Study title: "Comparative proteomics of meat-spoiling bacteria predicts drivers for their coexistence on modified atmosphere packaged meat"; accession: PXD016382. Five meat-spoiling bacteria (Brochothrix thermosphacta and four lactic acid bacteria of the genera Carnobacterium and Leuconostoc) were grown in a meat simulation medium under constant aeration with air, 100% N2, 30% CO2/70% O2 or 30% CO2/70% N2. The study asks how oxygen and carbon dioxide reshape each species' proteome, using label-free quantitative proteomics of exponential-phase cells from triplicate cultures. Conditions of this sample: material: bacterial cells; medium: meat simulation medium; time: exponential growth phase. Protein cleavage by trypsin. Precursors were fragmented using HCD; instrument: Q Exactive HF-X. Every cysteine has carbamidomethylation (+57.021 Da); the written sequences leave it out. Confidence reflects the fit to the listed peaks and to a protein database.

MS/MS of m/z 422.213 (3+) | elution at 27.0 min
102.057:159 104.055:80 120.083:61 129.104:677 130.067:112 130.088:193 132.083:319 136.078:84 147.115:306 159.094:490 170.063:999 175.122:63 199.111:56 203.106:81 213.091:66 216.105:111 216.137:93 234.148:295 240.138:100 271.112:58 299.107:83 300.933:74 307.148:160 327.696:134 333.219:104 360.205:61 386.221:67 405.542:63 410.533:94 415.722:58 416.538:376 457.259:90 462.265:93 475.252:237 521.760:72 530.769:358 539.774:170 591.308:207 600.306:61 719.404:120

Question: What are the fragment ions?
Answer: 147.115 is y1 +K | 234.148 is y2 +S | 333.219 is y3 +V | 462.265 is y4 +E | 591.308 is y5 +E | 719.404 is y6 +K | 360.205 is y6 2+ | 475.252 is y8 2+ +TE | 539.774 is y9 2+ +E | 129.104 is y1-H2O | 130.088 is y1-NH3 | 216.137 is y2-H2O | 415.722 is y7-H2O 2+ | 530.769 is y9-H2O 2+ | 416.538 is prec-NH3 3+ | 102.057 is Imm-E | 159.094 is Imm-W

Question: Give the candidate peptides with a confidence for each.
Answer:
  WETEKEEVSK (0.99)

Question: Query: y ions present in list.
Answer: y1, y2, y3, y4, y5, y6, y8 and y9.

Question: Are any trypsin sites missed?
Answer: Missed after K5; count 1.

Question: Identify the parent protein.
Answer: Chaperone protein ClpB (clpB, A0A5F0MCG8, Carnobacterium divergens), residues 464 to 473; the same sequence is also encoded elsewhere (other genes: 1).

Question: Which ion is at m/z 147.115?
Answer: The ion at m/z 147.115 is y1, corresponding to the last residue (K), charge 1+.